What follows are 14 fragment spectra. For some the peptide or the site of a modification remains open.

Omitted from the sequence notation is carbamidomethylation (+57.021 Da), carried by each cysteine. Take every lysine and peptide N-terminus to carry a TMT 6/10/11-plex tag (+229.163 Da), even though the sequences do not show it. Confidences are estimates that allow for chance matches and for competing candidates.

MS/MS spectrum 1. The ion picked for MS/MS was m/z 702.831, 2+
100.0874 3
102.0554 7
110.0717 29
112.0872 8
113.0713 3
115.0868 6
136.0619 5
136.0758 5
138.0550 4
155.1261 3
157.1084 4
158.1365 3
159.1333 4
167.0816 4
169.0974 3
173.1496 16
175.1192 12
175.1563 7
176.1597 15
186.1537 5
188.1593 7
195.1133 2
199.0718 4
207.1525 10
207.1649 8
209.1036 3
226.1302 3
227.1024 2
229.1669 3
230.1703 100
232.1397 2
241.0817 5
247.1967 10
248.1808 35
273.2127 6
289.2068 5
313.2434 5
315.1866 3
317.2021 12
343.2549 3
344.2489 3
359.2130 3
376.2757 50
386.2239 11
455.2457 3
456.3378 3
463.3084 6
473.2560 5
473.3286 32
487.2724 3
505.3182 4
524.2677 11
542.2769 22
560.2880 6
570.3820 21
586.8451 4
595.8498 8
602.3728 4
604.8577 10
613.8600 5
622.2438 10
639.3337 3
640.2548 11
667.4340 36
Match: SS[Phospho]SS[Phospho]PPPK
Probability: 0.65
Next best: SSS[Phospho]S[Phospho]PPPK [0.30]
Same sequence; the site is what is uncertain.
Annotated peaks, assuming the first: intact tag = 230.1703, y1 = 376.2757, y4 = 667.4340, y2 = 473.3286, y3 = 570.3820, b1 = 317.2021, b4-H3PO4 = 640.2548, b2-H3PO4 = 386.2239, a1 = 289.2068, b3-H3PO4 = 473.2560

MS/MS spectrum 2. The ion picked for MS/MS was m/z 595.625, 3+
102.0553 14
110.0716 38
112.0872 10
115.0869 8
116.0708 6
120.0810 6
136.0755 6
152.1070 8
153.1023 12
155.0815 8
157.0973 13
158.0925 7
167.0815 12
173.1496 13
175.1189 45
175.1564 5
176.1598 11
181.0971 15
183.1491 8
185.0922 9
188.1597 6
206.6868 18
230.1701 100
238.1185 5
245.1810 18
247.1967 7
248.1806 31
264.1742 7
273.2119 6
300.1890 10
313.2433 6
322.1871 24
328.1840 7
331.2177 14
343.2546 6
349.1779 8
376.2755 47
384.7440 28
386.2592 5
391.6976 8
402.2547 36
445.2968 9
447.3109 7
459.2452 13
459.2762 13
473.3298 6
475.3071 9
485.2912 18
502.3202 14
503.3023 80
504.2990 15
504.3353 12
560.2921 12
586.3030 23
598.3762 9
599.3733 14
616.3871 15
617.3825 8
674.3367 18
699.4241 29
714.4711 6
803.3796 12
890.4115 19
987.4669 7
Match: not identified

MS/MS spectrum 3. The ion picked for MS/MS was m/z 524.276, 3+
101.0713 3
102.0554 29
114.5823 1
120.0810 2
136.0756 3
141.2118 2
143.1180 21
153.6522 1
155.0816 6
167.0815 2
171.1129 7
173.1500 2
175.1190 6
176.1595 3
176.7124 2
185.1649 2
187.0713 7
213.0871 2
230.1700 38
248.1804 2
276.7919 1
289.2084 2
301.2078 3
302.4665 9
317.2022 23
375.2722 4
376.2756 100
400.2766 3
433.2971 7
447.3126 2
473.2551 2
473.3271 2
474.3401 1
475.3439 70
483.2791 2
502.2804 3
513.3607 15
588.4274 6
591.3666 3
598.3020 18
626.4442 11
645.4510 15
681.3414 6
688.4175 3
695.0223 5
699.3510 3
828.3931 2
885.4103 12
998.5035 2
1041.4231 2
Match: SPS[Phospho]DTEGLVK
Probability: 0.55
Next best: SPSDT[Phospho]EGLVK [0.40]
Same sequence; the site is what is uncertain.
Annotated peaks, assuming the first: y1 = 376.2756, y2 = 475.3439, intact tag = 230.1700, immonium E = 102.0554, b1 = 317.2022, internal-GL-CO = 143.1180, b4-H3PO4 = 598.3020, y4 = 645.4510, b7-H3PO4 = 885.4103, internal-GL = 171.1129, internal-EG = 187.0713, y3 = 588.4274, b5-H3PO4 = 699.3510, b3-H3PO4 = 483.2791, b8-H3PO4 = 998.5035, b6-H3PO4 = 828.3931, a1 = 289.2084

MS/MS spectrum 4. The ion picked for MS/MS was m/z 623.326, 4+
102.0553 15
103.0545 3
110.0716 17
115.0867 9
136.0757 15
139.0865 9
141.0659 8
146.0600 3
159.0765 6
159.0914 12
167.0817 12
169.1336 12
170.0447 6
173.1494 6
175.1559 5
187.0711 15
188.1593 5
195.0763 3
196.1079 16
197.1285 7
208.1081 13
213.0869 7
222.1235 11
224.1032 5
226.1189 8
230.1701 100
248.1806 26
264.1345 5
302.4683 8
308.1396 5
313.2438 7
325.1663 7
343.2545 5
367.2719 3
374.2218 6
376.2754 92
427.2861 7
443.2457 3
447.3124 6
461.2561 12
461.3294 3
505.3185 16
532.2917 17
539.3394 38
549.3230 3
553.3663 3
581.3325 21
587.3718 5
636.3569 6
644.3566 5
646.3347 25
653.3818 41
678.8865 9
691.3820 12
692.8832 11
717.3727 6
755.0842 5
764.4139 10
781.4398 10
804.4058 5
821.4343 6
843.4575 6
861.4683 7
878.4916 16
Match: unknown

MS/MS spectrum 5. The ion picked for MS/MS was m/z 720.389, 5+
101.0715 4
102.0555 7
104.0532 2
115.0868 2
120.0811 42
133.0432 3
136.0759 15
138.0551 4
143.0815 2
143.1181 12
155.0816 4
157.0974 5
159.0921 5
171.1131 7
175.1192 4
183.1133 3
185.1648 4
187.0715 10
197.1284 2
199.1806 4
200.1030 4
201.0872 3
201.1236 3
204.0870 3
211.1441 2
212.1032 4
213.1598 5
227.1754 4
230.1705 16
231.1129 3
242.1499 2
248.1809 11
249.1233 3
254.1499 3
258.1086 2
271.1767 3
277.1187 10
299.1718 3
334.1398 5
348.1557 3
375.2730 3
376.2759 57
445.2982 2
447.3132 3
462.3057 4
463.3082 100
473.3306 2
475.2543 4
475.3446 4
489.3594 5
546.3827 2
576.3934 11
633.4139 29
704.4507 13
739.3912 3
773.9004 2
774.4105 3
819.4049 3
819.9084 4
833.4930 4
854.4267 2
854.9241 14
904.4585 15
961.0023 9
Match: no reliable match

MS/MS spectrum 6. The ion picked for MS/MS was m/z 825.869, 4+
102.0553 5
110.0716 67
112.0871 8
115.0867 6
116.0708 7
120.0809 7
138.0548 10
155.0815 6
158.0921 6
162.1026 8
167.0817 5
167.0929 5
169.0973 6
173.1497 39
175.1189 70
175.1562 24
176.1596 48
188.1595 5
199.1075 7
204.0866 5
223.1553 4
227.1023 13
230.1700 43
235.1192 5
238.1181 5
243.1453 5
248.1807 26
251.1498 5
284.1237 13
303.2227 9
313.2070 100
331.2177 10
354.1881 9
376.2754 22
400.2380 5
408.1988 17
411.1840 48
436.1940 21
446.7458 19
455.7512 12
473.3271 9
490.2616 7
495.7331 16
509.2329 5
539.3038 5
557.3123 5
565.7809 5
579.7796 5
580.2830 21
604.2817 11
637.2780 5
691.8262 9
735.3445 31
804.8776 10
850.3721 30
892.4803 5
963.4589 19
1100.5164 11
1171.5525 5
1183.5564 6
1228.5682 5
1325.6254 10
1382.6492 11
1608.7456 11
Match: unknown

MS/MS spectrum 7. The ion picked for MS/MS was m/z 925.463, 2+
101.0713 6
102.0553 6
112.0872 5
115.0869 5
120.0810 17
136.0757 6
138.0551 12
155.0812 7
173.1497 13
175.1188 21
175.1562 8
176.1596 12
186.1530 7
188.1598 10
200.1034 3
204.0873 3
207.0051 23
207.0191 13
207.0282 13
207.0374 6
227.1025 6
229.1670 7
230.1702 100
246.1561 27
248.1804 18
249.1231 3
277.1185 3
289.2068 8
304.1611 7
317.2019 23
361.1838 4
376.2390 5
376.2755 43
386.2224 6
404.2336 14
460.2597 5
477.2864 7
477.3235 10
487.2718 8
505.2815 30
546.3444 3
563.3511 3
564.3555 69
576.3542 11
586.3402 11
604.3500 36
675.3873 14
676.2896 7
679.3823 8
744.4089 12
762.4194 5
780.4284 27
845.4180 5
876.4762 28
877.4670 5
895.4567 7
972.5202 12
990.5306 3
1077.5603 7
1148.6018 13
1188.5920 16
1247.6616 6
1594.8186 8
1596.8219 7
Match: SSTVAS[Phospho]LDTDSTK
Probability: 0.99
Next best: -
Annotated peaks: intact tag = 230.1702, y3 = 564.3555, y1 = 376.2755, b4 = 604.3500, b3 = 505.2815, precursor-H3PO4 2+ = 876.4762, y5 = 780.4284, b1 = 317.2019, b10-H3PO4 = 1188.5920, b5 = 675.3873, b2 = 404.2336, y9-H3PO4 = 1148.6018, b8-H3PO4 = 972.5202, b6-H3PO4 = 744.4089, a4 = 576.3542, b4-H2O = 586.3402, y2 = 477.3235, a1 = 289.2068, b3-H2O = 487.2718, y4 = 679.3823, y6 = 895.4567, y8-H3PO4 = 1077.5603, a3 = 477.2864, y10-H3PO4 = 1247.6616, b2-H2O = 386.2224, a2 = 376.2390, y5-H2O = 762.4194, y3-H2O = 546.3444, y7-H2O = 990.5306

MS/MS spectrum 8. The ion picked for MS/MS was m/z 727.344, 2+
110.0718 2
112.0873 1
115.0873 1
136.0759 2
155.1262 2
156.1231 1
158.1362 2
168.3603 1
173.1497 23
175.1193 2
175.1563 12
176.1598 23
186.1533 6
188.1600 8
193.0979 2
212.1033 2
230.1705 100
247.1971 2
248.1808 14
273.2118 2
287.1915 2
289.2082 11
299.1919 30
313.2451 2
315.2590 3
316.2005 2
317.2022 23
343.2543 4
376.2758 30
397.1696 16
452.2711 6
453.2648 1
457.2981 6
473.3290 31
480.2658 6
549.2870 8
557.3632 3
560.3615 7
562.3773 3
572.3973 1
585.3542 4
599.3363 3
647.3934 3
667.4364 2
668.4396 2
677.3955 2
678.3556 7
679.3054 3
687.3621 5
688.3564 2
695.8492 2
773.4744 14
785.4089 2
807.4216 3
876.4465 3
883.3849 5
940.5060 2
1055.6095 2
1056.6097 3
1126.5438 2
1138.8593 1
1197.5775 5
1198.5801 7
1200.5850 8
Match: SYS[Phospho]CSSPK
Probability: 0.95
Next best: -
Annotated peaks: intact tag = 230.1705, y2 = 473.3290, y1 = 376.2758, b1 = 317.2022, a1 = 289.2082, b3-H3PO4 = 549.2870, precursor-H3PO4 2+ = 678.3556, y3 = 560.3615, a2 = 452.2711, b2 = 480.2658, b6-H3PO4 = 883.3849, y6-H3PO4 = 876.4465, y5 = 807.4216, y4 = 647.3934, immonium Y = 136.0759

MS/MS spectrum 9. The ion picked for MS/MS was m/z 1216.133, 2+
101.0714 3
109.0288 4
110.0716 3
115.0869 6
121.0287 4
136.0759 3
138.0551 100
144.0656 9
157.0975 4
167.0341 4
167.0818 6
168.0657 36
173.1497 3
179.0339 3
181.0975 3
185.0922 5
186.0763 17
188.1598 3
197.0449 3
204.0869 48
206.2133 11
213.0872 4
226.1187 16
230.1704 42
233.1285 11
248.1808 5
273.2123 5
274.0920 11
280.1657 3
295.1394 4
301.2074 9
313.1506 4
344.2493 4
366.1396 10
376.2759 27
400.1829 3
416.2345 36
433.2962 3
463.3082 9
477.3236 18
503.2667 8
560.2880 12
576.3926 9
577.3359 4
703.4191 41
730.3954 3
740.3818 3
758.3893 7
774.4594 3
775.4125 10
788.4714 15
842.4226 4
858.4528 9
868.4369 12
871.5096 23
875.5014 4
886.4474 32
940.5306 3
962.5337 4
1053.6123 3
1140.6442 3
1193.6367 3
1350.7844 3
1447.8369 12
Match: ADSGPTQPPLSLS[Phospho]PAPETK
Probability: 0.90
Next best: ADSGPTQPPLS[Phospho]LSPAPETK [0.05]
Same sequence; the site is what is uncertain.
Annotated peaks, assuming the first: intact tag = 230.1704, y4 = 703.4191, b2 = 416.2345, b7 = 886.4474, y1 = 376.2759, y6 = 871.5096, y2 = 477.3236, y12-H3PO4 = 1447.8369, b7-H2O = 868.4369, b4 = 560.2880, b1 = 301.2074, a7 = 858.4528, b3 = 503.2667, b6 = 758.3893, a1 = 273.2123, b6-H2O = 740.3818, y7-H3PO4 = 940.5306, y9-H3PO4 = 1140.6442, y5 = 774.4594, a6 = 730.3954, y8-H3PO4 = 1053.6123, immonium Q = 101.0714, y11-H3PO4 = 1350.7844, b10 = 1193.6367

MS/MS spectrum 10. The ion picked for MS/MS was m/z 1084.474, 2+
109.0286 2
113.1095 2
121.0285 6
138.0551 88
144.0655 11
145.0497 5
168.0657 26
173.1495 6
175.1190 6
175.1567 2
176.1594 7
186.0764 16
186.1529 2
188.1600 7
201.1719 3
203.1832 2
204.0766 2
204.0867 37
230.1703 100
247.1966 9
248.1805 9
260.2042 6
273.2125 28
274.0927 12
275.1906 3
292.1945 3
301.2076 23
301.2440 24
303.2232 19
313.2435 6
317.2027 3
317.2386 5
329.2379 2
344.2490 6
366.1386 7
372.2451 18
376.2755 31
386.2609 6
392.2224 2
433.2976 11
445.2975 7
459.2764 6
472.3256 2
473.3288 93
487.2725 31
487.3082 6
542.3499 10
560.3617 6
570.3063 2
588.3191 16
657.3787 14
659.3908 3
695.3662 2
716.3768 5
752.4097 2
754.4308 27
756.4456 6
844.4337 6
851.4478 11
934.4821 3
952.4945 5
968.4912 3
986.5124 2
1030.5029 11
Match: unknown

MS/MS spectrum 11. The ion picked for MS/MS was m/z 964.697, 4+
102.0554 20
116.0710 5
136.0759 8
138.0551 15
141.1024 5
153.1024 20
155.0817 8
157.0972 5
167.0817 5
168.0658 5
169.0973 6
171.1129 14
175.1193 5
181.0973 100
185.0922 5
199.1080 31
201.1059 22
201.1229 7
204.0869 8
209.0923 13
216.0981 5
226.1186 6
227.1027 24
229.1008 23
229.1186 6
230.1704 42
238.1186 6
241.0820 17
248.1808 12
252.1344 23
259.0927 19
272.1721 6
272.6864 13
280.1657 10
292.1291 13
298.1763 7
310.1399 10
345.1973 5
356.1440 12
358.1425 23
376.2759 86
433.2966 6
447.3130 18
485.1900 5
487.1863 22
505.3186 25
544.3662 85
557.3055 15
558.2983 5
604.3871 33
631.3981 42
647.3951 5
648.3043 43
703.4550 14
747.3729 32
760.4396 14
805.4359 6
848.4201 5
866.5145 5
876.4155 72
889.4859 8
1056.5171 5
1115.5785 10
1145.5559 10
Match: unknown

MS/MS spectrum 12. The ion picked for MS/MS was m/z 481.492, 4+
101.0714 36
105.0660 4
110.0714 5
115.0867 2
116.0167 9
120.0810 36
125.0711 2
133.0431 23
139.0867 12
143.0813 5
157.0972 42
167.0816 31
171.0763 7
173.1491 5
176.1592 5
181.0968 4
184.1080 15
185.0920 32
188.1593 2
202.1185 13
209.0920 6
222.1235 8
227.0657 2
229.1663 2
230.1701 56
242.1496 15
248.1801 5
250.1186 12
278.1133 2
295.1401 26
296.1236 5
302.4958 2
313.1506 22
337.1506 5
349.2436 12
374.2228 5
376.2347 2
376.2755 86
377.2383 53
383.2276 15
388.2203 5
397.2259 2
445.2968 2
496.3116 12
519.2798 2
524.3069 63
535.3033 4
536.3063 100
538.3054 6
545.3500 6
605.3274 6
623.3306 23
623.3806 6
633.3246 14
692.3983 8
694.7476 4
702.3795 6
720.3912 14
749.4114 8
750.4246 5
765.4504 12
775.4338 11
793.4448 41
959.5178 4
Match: FFVS[Phospho]TPSQPSCK
Probability: 0.60
Next best: FFVST[Phospho]PSQPSCK [0.40]
Same sequence; the site is what is uncertain.
Annotated peaks, assuming the first: y2 = 536.3063, y1 = 376.2755, b2 = 524.3069, intact tag = 230.1701, b1 = 377.2383, internal-PS-CO = 157.0972, b5-H3PO4 = 793.4448, immonium Q = 101.0714, immonium F = 120.0810, internal-PS = 185.0920, internal-PS-H2O = 167.0816, internal-PSQ-H2O = 295.1401, immonium C(cam) = 133.0431, internal-PSQ = 313.1506, y4 = 720.3912, a1 = 349.2436, a2 = 496.3116, b4-H3PO4 = 692.3983, b3 = 623.3806, y3-H2O = 605.3274, y4-H2O = 702.3795, y2-NH3 = 519.2798

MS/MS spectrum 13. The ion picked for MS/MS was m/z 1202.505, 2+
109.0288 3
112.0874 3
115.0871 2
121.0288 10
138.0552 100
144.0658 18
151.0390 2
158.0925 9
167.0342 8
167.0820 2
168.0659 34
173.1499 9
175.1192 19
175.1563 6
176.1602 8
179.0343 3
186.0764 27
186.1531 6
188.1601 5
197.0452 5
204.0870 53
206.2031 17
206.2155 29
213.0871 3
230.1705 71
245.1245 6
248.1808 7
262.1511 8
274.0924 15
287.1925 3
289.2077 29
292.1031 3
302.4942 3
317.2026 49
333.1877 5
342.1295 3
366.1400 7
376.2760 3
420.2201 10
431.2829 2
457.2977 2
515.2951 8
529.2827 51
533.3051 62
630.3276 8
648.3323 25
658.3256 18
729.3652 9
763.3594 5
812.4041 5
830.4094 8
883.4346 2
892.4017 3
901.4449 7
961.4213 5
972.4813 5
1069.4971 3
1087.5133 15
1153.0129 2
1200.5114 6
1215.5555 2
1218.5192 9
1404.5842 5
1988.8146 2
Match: SPDEATAADQES[Phospho]EDDLSASR with an M+1 precursor
Probability: 0.99
Next best: -
Annotated peaks: intact tag = 230.1705, y5 = 533.3051, b3 = 529.2827, b1 = 317.2026, a1 = 289.2077, y6 = 648.3323, y1 = 175.1192, b4 = 658.3256, b9 = 1087.5133, y4 = 420.2201, y1-NH3 = 158.0925, y11-H3PO4 = 1218.5192, b5 = 729.3652, y2 = 262.1511, b6 = 830.4094, y6-H2O = 630.3276, y5-H2O = 515.2951, b7 = 901.4449, y2-NH3 = 245.1245, y3 = 333.1877, y13-H3PO4 = 1404.5842, b6-H2O = 812.4041, b8 = 972.4813, y7 = 763.3594, y9-H3PO4 = 961.4213, internal-PDE = 342.1295, y8 = 892.4017, internal-PD = 213.0871, immonium R-NH3 = 112.0874, b9-H2O = 1069.4971, precursor-H3PO4 2+ = 1153.0129, b7-H2O = 883.4346

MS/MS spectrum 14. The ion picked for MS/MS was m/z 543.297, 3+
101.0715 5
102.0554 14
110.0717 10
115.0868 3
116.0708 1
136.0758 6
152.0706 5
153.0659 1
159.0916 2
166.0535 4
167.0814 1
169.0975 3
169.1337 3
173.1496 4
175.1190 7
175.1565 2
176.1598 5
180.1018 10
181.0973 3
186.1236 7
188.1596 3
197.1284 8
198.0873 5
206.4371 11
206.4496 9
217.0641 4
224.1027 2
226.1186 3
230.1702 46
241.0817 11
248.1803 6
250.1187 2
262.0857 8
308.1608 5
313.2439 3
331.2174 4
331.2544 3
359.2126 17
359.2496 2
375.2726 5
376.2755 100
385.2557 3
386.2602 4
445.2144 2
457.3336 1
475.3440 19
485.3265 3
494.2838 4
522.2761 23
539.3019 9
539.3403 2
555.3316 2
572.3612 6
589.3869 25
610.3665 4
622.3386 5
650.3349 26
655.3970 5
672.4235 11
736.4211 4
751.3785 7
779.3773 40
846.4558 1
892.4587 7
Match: none found

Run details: The sample is from Homo sapiens. Run on Q Exactive.